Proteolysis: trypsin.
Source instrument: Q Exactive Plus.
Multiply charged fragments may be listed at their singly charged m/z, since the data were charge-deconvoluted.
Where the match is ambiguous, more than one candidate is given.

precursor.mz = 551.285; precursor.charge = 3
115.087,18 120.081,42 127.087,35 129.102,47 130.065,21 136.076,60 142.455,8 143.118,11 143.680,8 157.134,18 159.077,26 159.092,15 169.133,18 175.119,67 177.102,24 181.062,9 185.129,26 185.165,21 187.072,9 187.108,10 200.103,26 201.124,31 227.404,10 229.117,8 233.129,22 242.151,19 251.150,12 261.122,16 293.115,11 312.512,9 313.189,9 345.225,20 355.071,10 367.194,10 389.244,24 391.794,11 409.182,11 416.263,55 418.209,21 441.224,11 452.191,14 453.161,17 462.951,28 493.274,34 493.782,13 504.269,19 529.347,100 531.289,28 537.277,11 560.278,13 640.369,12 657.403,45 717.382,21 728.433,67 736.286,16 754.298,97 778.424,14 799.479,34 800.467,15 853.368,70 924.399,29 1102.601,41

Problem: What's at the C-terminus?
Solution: Arginine, symbol R.

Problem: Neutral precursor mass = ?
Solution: Subtract 1.00728 from the m/z and multiply the result by 3: 1650.833 Da.

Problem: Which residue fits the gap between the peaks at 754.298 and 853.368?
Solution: The residue mass of valine (V) is 99.068, which matches the gap of 99.070.

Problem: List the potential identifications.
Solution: EHAGETEVAAQLAAVR
Probability: 99%
Other contenders: nothing close

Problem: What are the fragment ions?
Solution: y1 (175.119), int(VAA) (242.151), int(AQL) (313.189), y3 (345.225), y4 (416.263), y5 (529.347), y6-NH3 (640.369), y6 (657.403), y7 (728.433), b7-H2O (736.286), b7 (754.298), y8 (799.479), b8 (853.368), b9 (924.399)

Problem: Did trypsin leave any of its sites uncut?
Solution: There are none.

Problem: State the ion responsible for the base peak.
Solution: That peak, m/z 529.347, is y5: the last 5 residues (LAAVR), charge 1+.

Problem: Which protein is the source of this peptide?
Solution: Enolase-phosphatase E1 (mtnC, Q9I340), residues 38 to 53.